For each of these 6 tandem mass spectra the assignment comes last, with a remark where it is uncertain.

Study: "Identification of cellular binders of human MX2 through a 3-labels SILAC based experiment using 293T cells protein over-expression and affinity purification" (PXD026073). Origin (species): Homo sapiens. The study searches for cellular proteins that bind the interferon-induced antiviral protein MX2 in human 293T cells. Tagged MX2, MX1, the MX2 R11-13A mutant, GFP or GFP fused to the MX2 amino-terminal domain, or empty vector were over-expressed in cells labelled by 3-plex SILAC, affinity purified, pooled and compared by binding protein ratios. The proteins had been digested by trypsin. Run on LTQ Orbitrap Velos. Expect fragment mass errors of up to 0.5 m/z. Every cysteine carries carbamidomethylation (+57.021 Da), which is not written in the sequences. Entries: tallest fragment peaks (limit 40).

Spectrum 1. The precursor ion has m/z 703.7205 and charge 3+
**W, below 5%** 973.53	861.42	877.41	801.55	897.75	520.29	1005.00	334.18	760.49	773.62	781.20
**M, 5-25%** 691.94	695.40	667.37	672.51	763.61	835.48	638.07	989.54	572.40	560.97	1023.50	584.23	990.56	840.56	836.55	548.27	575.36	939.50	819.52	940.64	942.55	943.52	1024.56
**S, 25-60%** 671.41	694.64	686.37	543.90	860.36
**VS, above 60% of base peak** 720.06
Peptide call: KTSGPLSPPTGPPGPAPAGPAVR, almost certain
Molecular formula: C94H153N27O28
Backbone bonds with an ion: 8 of 22
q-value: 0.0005
Species: Homo sapiens
Labelled peaks: 334.18 -> y7++, 543.90 -> y12++, 560.97 -> b12++, 572.40 -> y13++, 584.23 -> b6, 638.07 -> b14++, 667.37 -> y7, 671.41 -> y15++ or b7, 686.37 -> b15++, 720.06 -> y16++, 763.61 -> y17++, 835.48 -> y9, 836.55 -> y9 M+1, 989.54 -> y11, 990.56 -> y11 M+1, 1023.50 -> b11, 1024.56 -> b11 M+1

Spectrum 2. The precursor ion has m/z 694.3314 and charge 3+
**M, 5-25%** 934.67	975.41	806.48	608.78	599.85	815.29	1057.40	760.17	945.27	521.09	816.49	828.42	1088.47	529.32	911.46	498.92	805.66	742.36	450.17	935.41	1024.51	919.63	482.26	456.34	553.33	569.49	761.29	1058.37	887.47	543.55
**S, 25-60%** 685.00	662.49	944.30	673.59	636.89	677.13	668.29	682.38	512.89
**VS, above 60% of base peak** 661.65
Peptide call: LIKGEAGQNLLEM(ox)M(ox)ACDR, highly likely
Molecular formula: C84H145N25O30S3
Backbone bonds with an ion: 7 of 17
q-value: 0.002
Labelled peaks: 450.17 -> y3, 456.34 -> b9++, 512.89 -> b10++, 521.09 -> y4, 529.32 -> y8++, 569.49 -> b11++, 668.29 -> y5, 815.29 -> y6, 887.47 -> b16-H2O++, 911.46 -> b9, 944.30 -> y7, 945.27 -> y7 M+1, 1024.51 -> b10, 1057.40 -> y8, 1058.37 -> y8 M+1

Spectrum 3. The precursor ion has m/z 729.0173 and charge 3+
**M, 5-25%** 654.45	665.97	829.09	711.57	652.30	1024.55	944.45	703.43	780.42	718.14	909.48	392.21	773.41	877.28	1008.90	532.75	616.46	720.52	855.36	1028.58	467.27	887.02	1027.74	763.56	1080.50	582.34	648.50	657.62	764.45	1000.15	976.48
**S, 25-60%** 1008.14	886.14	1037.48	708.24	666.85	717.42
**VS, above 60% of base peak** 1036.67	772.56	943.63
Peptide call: (pyro)-QQAAFRDFDFVSERFLEP, about even
Labelled peaks: 829.09 -> y13++, 877.28 -> y7, 976.48 -> y8

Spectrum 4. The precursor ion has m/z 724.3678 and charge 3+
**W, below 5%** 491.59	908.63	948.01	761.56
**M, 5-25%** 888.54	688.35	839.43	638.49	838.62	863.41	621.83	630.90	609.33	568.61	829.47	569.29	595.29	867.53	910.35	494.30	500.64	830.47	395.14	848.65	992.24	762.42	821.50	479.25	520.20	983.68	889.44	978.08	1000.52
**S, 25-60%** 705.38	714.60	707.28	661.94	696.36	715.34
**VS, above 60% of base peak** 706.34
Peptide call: SVAHVTEADLFHTIETLMR isolated at M+1, highly likely
Molecular formula: C95H152N26O30S
Backbone bonds with an ion: 11 of 18
Labelled peaks: 395.14 -> b4, 494.30 -> b5, 500.64 -> y8++, 520.20 -> y4, 595.29 -> b6, 621.83 -> y10-H2O++, 630.90 -> y10++, 638.49 -> y16+++, 688.35 -> y11++, 706.34 -> b7-H2O, 707.28 -> b7-H2O M+1, 761.56 -> b14++, 762.42 -> y6, 863.41 -> y7, 867.53 -> b16-H2O++, 888.54 -> y15++, 910.35 -> b9, 948.01 -> y16-H2O++, 1000.52 -> y8

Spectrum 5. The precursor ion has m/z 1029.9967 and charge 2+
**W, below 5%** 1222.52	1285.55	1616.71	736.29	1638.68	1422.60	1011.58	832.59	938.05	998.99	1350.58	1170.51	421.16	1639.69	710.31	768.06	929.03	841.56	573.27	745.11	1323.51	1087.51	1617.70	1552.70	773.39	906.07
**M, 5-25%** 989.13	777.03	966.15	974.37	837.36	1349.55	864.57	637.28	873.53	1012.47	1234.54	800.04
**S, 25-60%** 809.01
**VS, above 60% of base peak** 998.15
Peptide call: ALEEPAVDM(ox)LHTVTDM(ox)VR, almost certain
Molecular formula: C86H143N23O31S2
Backbone bonds with an ion: 11 of 17
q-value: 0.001
Species: Homo sapiens
Labelled peaks: 421.16 -> y3, 637.28 -> y5, 710.31 -> b7, 736.29 -> y6, 809.01 -> y14++, 837.36 -> y7, 873.53 -> y15++, 938.05 -> y16++, 974.37 -> y8, 1087.51 -> y9, 1222.52 -> b11, 1234.54 -> y10, 1323.51 -> b12, 1349.55 -> y11, 1350.58 -> y11 M+1, 1422.60 -> b13, 1616.71 -> y14, 1617.70 -> y14 M+1, 1638.68 -> b15, 1639.69 -> b15 M+1

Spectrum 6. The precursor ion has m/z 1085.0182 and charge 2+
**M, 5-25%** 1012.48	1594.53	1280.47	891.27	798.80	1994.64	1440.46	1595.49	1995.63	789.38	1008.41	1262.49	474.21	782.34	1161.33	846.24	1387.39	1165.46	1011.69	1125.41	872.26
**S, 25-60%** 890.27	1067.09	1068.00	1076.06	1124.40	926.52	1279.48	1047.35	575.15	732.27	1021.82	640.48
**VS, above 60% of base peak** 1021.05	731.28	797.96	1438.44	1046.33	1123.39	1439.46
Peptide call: RLQQQQRPEDAEDGAEGGGK, highly likely
Molecular formula: C86H141N31O35
Backbone bonds with an ion: 4 of 19
Labelled peaks: 575.15 -> y7, 640.48 -> b10++, 782.34 -> b6, 797.96 -> b13++, 872.26 -> y10-H2O, 890.27 -> y10, 891.27 -> y10 M+1, 926.52 -> b16++, 1076.06 -> parent-H2O++, 1262.49 -> b10-NH3, 1279.48 -> b10, 1280.47 -> b10 M+1, 1387.39 -> y14, 1594.53 -> b13, 1595.49 -> b13 M+1